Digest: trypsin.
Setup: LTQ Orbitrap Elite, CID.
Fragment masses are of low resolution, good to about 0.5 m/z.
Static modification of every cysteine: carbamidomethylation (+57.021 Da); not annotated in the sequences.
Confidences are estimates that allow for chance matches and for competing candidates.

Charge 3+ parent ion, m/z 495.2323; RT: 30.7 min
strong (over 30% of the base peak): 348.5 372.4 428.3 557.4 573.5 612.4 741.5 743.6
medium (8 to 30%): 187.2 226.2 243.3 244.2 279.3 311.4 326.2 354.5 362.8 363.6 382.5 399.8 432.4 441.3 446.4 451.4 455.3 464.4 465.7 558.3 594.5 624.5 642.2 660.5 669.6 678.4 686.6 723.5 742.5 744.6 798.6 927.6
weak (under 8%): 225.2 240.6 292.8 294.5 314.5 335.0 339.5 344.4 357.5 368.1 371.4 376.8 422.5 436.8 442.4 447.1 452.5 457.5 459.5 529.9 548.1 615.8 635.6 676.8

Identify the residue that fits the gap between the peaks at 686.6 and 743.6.
The spacing of 57.0 matches glycine (G), whose residue mass is 57.0.

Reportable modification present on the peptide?
No, none.

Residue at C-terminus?
K, lysine.

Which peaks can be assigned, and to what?
244.2: y2; 372.4: y3; 557.4: y5; 279.3: y5++; 686.6: y6; 743.6: y7; 529.9: y9++; 573.5: y10++; 642.2: y11++; 612.4: b6; 741.5: b7; 371.4: b7++; 798.6: b8; 399.8: b8++; 927.6: b9; 464.4: b9++; 669.6: b13++; 455.3: b9-H2O++; 660.5: b13-H2O++; 558.3: y5 M+1; 742.5: b7 M+1; 744.6: y7 M+1

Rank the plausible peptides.
GGSHSWEGEANKPK
Certainty: almost certain
Lower-ranked matches: -

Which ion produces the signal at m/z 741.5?
The peak at m/z 741.5 is b7: the first 7 residues (GGSHSWE), charge 1+.